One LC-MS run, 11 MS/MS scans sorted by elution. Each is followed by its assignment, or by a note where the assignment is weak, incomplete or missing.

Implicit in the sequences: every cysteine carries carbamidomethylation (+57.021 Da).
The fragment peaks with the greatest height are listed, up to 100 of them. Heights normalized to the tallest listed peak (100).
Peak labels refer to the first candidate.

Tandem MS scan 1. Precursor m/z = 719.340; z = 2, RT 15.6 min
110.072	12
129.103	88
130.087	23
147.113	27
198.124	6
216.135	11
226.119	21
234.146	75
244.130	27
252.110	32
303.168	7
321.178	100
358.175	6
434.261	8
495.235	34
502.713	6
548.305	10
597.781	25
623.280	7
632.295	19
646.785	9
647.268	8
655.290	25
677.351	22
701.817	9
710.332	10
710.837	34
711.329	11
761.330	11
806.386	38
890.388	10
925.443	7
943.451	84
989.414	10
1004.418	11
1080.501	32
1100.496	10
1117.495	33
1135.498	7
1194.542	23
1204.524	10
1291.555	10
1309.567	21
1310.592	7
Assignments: -
Assignment: no reliable match

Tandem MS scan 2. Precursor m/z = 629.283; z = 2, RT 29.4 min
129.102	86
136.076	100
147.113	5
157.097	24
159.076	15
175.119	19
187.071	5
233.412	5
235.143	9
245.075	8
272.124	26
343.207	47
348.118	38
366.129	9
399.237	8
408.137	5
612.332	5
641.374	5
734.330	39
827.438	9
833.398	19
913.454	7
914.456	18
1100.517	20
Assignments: -
Assignment: no confident match

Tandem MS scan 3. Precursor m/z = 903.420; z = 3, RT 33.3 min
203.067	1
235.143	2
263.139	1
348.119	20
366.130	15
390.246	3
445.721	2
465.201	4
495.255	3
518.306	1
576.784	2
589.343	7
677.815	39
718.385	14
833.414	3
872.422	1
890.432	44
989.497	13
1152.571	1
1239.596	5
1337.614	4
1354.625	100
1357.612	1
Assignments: -
Assignment: none found

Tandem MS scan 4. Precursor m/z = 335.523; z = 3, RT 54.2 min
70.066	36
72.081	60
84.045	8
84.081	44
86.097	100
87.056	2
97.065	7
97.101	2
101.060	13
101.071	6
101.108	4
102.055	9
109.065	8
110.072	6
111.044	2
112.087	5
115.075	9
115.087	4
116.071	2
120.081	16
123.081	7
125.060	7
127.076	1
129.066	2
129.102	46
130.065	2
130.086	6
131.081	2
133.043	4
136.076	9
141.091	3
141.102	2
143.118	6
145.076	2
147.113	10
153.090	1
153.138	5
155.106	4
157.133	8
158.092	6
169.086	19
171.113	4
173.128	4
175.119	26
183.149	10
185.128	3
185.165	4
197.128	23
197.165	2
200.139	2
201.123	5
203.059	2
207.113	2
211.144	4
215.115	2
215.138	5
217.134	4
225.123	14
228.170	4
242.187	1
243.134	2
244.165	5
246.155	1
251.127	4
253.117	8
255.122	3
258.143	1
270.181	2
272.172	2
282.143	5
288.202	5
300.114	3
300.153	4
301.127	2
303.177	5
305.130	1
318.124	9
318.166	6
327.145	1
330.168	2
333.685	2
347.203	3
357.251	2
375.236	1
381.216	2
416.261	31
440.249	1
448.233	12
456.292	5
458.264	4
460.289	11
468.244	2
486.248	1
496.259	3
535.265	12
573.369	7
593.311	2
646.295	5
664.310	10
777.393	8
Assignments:
- 175.12: y1
- 448.23: y3
- 535.27: y4
- 664.31: y5
- 777.39: y6
- 228.17: b2
- 158.09: y1-NH3
- 318.12: y2-NH3
- 646.30: y5-H2O
- 211.14: b2-NH3
- 330.17: int. LES
- 458.26: int. KLES
- 72.08: imm. V
- 84.05: imm. E-H2O
- 84.08: imm. K-NH3
- 86.10: imm. L/I
- 101.11: imm. K
- 102.06: imm. E
- 112.09: imm. R-NH3
- 133.04: imm. C(cam)
Assignment: VKLESLCR (confidence 80%)

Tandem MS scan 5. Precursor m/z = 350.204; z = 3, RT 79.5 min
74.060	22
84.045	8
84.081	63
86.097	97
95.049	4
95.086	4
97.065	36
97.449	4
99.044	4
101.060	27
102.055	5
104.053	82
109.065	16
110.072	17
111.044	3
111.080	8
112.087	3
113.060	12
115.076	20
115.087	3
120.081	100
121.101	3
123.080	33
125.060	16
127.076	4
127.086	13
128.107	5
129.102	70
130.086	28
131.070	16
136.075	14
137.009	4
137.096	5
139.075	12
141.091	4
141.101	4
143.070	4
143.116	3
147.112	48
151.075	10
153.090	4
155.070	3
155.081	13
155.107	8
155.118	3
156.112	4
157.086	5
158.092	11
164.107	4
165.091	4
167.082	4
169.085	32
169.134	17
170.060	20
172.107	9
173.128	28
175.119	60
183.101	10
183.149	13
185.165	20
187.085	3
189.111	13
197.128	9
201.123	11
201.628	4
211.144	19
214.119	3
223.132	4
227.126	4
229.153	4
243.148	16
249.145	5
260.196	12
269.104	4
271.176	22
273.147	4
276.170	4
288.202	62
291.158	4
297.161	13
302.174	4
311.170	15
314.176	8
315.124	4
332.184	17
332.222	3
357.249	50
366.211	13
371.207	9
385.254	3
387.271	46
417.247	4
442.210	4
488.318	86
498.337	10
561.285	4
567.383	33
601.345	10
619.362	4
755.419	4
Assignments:
- 175.12: y1
- 288.20: y2
- 387.27: y3
- 488.32: y4
- 619.36: y5
- 276.17: b2
- 561.29: b5
- 158.09: y1-NH3
- 271.18: y2-NH3
- 601.35: y5-H2O
- 755.42: y7-H2O
- 74.06: imm. T
- 84.08: imm. K-NH3
- 86.10: imm. L/I
- 104.05: imm. M
- 112.09: imm. R-NH3
- 120.08: imm. F
Assignment: FKGPMTVLR (confidence 95%)
PTMs: none
Chemical formula: C48H81N13O11S
Intensity explained: 41%
Protein: Gamma-aminobutyric acid receptor subunit alpha-1 (Gabra1, P62812)
Position in protein: 103-111

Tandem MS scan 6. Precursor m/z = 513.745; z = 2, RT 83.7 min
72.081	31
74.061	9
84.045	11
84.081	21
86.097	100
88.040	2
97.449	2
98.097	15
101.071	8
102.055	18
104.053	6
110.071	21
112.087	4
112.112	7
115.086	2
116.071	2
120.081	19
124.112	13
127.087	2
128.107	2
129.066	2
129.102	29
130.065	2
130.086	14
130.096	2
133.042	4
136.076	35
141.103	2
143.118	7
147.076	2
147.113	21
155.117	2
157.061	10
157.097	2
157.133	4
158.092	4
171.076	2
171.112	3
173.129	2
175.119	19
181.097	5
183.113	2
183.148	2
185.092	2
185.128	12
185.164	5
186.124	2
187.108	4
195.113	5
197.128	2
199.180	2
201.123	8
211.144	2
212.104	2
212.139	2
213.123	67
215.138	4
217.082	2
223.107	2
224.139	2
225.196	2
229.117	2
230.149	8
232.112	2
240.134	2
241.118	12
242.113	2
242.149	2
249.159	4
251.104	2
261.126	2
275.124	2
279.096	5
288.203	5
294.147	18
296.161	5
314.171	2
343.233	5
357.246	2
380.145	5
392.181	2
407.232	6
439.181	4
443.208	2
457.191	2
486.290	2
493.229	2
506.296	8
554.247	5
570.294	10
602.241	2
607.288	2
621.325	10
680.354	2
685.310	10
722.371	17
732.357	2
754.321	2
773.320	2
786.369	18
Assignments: -
Assignment: unidentified

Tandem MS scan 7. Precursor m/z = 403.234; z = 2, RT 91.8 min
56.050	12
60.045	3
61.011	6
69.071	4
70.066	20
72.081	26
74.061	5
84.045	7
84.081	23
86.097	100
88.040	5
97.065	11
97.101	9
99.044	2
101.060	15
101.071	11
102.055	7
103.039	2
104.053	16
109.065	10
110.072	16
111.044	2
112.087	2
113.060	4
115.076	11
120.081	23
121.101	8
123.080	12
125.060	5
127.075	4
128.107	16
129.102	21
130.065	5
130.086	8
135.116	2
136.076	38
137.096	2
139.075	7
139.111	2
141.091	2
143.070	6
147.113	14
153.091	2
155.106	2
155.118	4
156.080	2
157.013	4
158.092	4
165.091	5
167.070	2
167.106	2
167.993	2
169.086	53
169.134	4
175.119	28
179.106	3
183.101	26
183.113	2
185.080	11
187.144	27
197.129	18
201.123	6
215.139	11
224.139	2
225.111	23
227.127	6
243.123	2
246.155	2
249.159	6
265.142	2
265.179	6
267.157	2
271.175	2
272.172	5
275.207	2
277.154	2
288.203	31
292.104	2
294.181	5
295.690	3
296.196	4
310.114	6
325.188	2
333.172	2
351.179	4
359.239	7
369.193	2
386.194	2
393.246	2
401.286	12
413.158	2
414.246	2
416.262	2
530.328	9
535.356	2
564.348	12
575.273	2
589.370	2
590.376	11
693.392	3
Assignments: -
Assignment: unknown

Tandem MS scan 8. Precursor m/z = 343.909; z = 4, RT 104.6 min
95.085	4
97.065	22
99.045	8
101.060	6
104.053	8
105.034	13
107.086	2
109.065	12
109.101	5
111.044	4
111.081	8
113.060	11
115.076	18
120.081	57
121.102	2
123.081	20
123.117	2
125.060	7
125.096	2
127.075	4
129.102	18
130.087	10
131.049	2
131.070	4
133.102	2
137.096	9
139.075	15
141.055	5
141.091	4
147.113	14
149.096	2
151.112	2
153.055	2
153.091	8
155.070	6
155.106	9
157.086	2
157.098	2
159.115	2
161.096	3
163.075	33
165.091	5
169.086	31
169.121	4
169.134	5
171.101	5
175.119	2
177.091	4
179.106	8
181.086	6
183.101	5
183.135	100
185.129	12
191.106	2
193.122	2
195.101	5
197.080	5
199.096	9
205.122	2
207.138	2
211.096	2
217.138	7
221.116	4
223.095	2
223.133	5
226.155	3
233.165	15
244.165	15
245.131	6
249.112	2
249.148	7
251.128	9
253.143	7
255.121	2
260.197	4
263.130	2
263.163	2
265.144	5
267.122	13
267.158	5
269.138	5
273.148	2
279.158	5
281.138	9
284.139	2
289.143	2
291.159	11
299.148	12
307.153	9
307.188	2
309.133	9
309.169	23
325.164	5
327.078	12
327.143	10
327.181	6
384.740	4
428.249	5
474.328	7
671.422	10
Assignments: -
Assignment: unassigned

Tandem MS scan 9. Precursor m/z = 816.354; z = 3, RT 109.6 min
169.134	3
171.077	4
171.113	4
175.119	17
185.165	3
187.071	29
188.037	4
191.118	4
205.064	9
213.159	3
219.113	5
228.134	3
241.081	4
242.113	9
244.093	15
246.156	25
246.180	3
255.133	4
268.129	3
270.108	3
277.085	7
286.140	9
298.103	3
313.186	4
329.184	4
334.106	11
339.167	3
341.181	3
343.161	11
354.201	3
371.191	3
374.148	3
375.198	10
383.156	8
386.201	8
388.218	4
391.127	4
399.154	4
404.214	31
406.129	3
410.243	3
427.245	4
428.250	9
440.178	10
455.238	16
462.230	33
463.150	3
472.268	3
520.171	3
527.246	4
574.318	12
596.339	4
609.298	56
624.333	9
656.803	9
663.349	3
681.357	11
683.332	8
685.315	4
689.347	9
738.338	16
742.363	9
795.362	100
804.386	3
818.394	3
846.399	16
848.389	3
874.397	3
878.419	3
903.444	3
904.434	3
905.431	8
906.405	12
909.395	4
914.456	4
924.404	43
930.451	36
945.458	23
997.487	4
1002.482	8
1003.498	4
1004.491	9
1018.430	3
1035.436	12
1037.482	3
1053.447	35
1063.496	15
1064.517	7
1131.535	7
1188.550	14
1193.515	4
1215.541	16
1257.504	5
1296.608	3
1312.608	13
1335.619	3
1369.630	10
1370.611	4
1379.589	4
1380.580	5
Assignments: -
Assignment: unidentified

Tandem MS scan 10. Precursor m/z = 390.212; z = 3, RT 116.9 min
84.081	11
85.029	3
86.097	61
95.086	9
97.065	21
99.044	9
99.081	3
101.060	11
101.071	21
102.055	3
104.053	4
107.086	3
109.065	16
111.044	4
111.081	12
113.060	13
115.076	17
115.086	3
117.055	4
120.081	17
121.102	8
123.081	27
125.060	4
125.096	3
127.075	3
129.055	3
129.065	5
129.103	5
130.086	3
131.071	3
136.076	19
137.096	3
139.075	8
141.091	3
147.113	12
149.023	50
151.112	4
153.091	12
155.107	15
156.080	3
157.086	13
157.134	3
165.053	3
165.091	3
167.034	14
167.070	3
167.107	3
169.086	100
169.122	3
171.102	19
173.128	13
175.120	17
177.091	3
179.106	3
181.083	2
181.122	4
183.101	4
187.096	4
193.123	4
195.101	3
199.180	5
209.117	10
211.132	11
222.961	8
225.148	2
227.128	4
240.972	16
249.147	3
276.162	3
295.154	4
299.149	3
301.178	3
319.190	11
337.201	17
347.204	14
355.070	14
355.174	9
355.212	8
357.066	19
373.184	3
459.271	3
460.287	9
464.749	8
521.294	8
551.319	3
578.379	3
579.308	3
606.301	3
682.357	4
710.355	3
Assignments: -
Assignment: not identified

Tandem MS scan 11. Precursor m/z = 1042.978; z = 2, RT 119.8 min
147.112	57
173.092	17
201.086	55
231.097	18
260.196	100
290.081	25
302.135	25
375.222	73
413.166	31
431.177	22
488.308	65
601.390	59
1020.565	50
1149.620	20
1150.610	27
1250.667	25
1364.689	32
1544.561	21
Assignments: -
Assignment: no peptide assigned

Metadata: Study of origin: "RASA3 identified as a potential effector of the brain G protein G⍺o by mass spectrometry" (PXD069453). Sample species: Mus musculus. Whole brain lysate pretreated with GDP or GTPγS; anti-Gαo or control IgG crosslinked-bead IP; short SDS-PAGE gel plug, in-gel trypsin digestion; nanoACQUITY UPLC C18, Q Exactive Plus DDA HCD. Recorded for this sample: material: whole brain lysate immunoprecipitate; treatment: anti-Gαo IP, GTPγS; dose: 100 µM nucleotide; extract: gel plug in-gel tryptic digest. Digestion was done with trypsin. Instrument of acquisition: Q Exactive Plus.